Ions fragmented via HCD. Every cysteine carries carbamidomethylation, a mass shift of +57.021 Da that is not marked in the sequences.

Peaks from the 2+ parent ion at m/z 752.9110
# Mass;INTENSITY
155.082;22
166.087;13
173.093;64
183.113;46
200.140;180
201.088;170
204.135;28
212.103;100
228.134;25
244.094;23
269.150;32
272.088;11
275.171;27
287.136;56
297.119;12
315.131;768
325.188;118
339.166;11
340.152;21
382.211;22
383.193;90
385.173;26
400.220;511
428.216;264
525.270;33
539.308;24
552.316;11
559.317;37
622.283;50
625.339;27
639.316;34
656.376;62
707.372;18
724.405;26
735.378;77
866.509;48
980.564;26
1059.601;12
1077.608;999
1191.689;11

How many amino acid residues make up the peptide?
It has 16 residues.

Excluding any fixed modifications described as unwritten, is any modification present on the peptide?
No, none.

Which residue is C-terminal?
K, that is, lysine.

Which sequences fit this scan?
#1 AENIPNLPPGGGLAGK, 0.99

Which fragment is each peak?
204.135 y2 +GK, 275.171 y3 +A, 559.317 y7, 656.376 y8 +P, 866.509 y10 +LP, 980.564 y11 +N, 1077.608 y12 +P, 539.308 y12^2, 201.088 b2 +AE, 315.131 b3 +N, 428.216 b4 +I, 525.270 b5 +P, 639.316 b6 +N, 297.119 b3-H2O, 622.283 b6-NH3, 735.378 b7-NH3, 173.093 a2, 287.136 a3, 400.220 a4, 155.082 internal-PG, 200.140 internal-NI-CO, 212.103 internal-PN, 228.134 internal-NI, 244.094 internal-EN, 325.188 internal-NIP, 382.211 internal-PGGGL